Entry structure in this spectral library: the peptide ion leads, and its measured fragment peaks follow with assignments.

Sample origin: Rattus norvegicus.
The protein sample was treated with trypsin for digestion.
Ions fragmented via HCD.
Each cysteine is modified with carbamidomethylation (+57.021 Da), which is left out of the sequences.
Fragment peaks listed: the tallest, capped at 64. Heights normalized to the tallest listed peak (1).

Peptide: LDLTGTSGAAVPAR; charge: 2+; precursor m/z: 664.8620
-----
130.065 1.000
343.209 0.949 (y3)
886.476 0.918 (y10)
728.406 0.697 (y8)
560.280 0.696
136.076 0.664
987.523 0.656 (y11)
956.495 0.480
641.375 0.479 (y7)
229.118 0.459 (b2)
445.120 0.425
833.413 0.416
659.348 0.384
446.212 0.346
829.457 0.331 (y9)
185.165 0.321
263.140 0.280
822.410 0.270
513.318 0.267 (y5)
342.203 0.251 (b3)
210.026 0.246
748.362 0.242
229.154 0.241
201.123 0.232 (a2)
530.277 0.228
740.374 0.222
573.288 0.221
175.120 0.217 (y1)
213.160 0.216
110.072 0.209
442.277 0.202 (y4)
478.753 0.195
178.054 0.186
602.328 0.178
655.857 0.165 (prec-H2O^2)
246.158 0.163 (y2)
541.803 0.162 (y12-H2O^2)
235.145 0.158
215.140 0.153
798.397 0.152 (b9-H2O)
969.512 0.147 (y11-H2O)
185.129 0.143
853.466 0.141
445.253 0.141
402.235 0.141
330.168 0.140 (DLT internal)
1151.530 0.133
443.247 0.132 (b4)
355.162 0.126
444.245 0.124
273.121 0.124
785.415 0.122
159.092 0.120
584.350 0.119 (y6)
503.259 0.117
656.346 0.116 (prec-NH3^2)
201.087 0.116
444.914 0.116
1145.564 0.115
284.197 0.112
626.335 0.112
187.109 0.110
120.081 0.106
832.875 0.104
-----
Match confidence: 0.99

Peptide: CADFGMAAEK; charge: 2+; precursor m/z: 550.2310
-----
204.080 1.000 (a2)
868.388 0.997 (y8)
606.292 0.615 (y6)
753.361 0.529 (y7)
347.102 0.522 (b3)
232.075 0.365 (b2)
133.043 0.346 (a1)
445.120 0.329
870.380 0.243
141.066 0.242
939.424 0.224 (y9)
541.729 0.214 (prec-H2O^2 isotope)
541.226 0.210 (prec-H2O^2)
347.191 0.193 (y3)
187.053 0.171
418.233 0.158 (y4)
113.071 0.093
120.081 0.091 (imm. F)
498.810 0.090
445.245 0.083
548.344 0.080
276.154 0.078 (y2)
215.049 0.066
263.139 0.061
130.087 0.058 (y1-NH3)
638.996 0.057
1081.068 0.056
790.737 0.056
571.762 0.055
258.143 0.053 (y2-H2O)
129.102 0.052 (y1-H2O)
240.137 0.052
522.202 0.051
912.237 0.050
106.873 0.049
167.726 0.046
163.399 0.046
119.722 0.042
168.287 0.041
-----
Match confidence: 0.99